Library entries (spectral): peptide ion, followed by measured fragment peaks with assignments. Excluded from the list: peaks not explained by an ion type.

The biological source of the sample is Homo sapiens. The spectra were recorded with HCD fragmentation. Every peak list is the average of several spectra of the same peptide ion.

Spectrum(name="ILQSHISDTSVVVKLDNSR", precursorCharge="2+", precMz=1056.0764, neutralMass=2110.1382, mz_array=np.array([1419.749,579.327,692.412,376.195,551.332,732.403,1047.574,835.453,1217.689,831.471,561.316,878.966,604.307,930.542,1532.834,175.118,1047.076,894.471,934.489,491.222,942.997,664.416,1116.643,338.181,1332.715,110.071,199.180,999.536,355.235,225.099,101.071,227.175,779.444,223.155,1029.609,1280.688,466.243,933.989,262.150,242.150,353.158,1379.759,251.151,1163.607,442.268,1181.619,335.148,216.098,995.524,766.920,1064.542,977.509,761.432]), intensity_array=np.array([100,89,84,73,66,59,51,48,46,40,38,38,37,36,31,31,31,31,30,27,27,25,24,21,21,19,19,18,17,16,15,15,15,14,14,14,14,14,12,11,10,10,9,9,8,8,7,7,7,6,6,6,5]), assignment=["y_13","b_5","b_6","y_3","a_5","y_6","p-NH3 2+","y_15 2+","y_11","y_7","b_5-H2O","y_16 2+","y_5","y_8","y_14","y_1","p-H2O 2+","b_8","y_17-NH3 2+","y_4","y_17 2+","a_6","y_10","internal-SHI","y_12","immonium H","a_2","y_18 2+","b_3","internal-SH","immonium Q","b_2","b_7","internal-HI-CO","y_9","b_12","internal-LQSH","y_17-H2O 2+","y_2","internal-LQ","internal-QSH","b_13","internal-HI","b_11-H2O","b_4","b_11","internal-QSH-H2O","internal-QS","b_9","y_14 2+","b_10-H2O","b_9-H2O","b_7-H2O"])
Certainty: 99%

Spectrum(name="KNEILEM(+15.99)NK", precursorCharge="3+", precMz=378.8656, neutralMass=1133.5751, mz_array=np.array([537.233,372.187,485.271,519.223,129.102,473.235,261.155,408.191,226.118,650.317,354.177,468.245,586.319,457.276,355.160,243.145,344.192,102.054,147.112,357.176,467.261,244.128,130.086,598.354]), intensity_array=np.array([100,97,93,80,74,64,55,53,51,47,46,43,43,41,36,35,31,31,28,28,23,19,15,10]), assignment=["y_4","b_3","b_4","y_4-H2O","y_1-H2O","y_4-CH4SO","y_2","y_3","b_2-NH3","y_5","b_3-H2O","b_4-NH3","y_5-CH4SO","a_4","b_3-NH3","b_2","a_3","immonium E","y_1","internal-NEI","b_4-H2O","y_2-NH3","y_1-NH3","b_5"])
Certainty: 99%

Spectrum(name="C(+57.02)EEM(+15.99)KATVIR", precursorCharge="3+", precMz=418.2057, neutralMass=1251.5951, mz_array=np.array([488.320,559.357,175.119,387.272,288.203,133.043,262.086,687.452,271.177,290.081,102.055,473.264,173.128,158.092,541.346,537.785,344.230,201.123,276.138,470.309,112.087,401.113,277.086,566.159]), intensity_array=np.array([100,73,54,45,40,33,26,20,18,17,12,10,10,10,9,7,7,6,6,4,4,4,4,4]), assignment=["y_4","y_5","y_1","y_3","y_2","a_1","a_2","y_6","y_2-NH3","b_2","immonium E","y_8-H2O 2+","internal-TV-CO","y_1-NH3","y_5-H2O","y_9-H2O 2+","y_6 2+","internal-TV","internal-M(+15.99)K","y_4-H2O","immonium R-NH3","b_3-H2O","internal-EM(+15.99)","b_4"])
Certainty: 99%

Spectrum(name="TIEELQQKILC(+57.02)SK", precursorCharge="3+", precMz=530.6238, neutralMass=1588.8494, mz_array=np.array([187.144,688.367,679.362,215.139,394.176,507.260,559.324,259.093,620.344,623.846,234.145,876.498,748.440,129.102,101.071,494.272,243.134,1004.557,147.113,242.150,231.098,744.909,493.777,859.474,354.166,614.841,241.082,372.177,987.533,133.043,199.181,1117.641,130.086,197.129,502.782,102.055,371.193,353.182,257.125,670.357,326.171,227.176,370.209,500.236]), intensity_array=np.array([100,45,19,17,11,11,11,9,8,8,8,8,8,6,6,5,4,4,4,4,4,4,3,3,3,3,3,3,3,2,2,2,2,2,2,2,1,1,1,1,1,1,1,1]), assignment=["a_2","y_11 2+","y_11-H2O 2+","b_2","y_3","y_4","y_9 2+","internal-EE","y_5","y_10 2+","y_2","y_7","y_6","y_1-H2O","immonium Q","y_8-NH3 2+","internal-IE","y_8","y_1","internal-LQ","internal-EE-CO","y_12 2+","y_8-H2O 2+","y_7-NH3","internal-IEE-H2O","y_10-H2O 2+","internal-EE-H2O","internal-IEE","y_8-NH3","immonium C(cam)","internal-IL-CO","y_9","y_1-NH3","b_2-H2O","y_8 2+","immonium E","internal-ELQ","internal-ELQ-H2O","internal-QQ","b_11-NH3 2+","b_3-H2O","internal-IL","internal-LQQ","internal-EELQ"])
Certainty: 99%

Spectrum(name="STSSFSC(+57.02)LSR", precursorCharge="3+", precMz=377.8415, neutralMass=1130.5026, mz_array=np.array([120.081,175.119,375.234,189.087,262.150,161.092,622.297,535.267,751.356,244.140,171.076,158.092,133.042,769.366,147.076,376.182,175.071,838.386,604.291,357.223,419.697,207.112,235.107]), intensity_array=np.array([100,81,52,41,39,37,24,24,21,20,20,17,15,15,14,14,12,10,10,10,9,9,7]), assignment=["immonium F","y_1","y_3","b_2","y_2","a_2","y_5","y_4","y_6-H2O","y_2-H2O","b_2-H2O","y_1-NH3","immonium C(cam)","y_6","internal-SS-CO","y_6-H2O 2+","internal-SS","y_7-H2O","y_5-H2O","y_3-H2O","y_7-H2O 2+","internal-SF-CO","internal-SF"])
Certainty: 99%